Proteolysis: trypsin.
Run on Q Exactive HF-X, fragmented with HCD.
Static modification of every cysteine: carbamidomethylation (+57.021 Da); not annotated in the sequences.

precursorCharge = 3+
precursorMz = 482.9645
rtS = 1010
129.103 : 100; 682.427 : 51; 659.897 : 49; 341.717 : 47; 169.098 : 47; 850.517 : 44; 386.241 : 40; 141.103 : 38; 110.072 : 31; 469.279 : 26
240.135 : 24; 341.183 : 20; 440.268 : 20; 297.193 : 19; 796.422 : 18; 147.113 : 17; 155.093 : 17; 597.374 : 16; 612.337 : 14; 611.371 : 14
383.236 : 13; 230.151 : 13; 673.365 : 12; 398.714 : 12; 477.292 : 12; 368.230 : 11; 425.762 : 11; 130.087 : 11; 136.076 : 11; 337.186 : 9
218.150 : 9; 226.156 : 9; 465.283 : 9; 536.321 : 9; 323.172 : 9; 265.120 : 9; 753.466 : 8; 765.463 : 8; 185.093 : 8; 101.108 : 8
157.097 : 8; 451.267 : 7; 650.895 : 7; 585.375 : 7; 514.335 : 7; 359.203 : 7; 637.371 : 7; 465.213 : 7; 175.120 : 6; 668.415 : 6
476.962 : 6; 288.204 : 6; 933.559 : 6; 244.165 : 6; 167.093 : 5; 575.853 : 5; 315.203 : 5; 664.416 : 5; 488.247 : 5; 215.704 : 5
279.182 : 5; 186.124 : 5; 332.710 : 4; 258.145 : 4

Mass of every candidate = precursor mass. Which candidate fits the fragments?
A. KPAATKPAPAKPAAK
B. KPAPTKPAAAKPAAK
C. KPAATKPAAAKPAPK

A
Tally of matched b and y ions: 22 for A, 12 for B and 19 for C.

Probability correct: 99%
Peak identities:
y1-H2O: 129.103
y7: 682.427
y14^2: 659.897
y7^2: 341.717
internal PA: 169.098
y9: 850.517
y4: 386.241
internal PA-CO: 141.103
b5: 469.279
internal PAA: 240.135
internal PAAT: 341.183
y14^3: 440.268
b3: 297.193
y1: 147.113
b6: 597.374
y13^2: 611.371
b8^2: 383.236
internal TK: 230.151
parent-NH3^3: 477.292
b4: 368.230
y9^2: 425.762
y1-NH3: 130.087
internal PAPA: 337.186
y2: 218.150
b2: 226.156
internal PAPAK: 465.283
internal PAKPAA: 536.321
y8: 753.466
b8: 765.463
a1: 101.108
b5-H2O: 451.267
b14^2: 650.895
y6: 585.375
y5: 514.335
parent-H2O^3: 476.962
b10: 933.559
y12^2: 575.853
b3-H2O: 279.182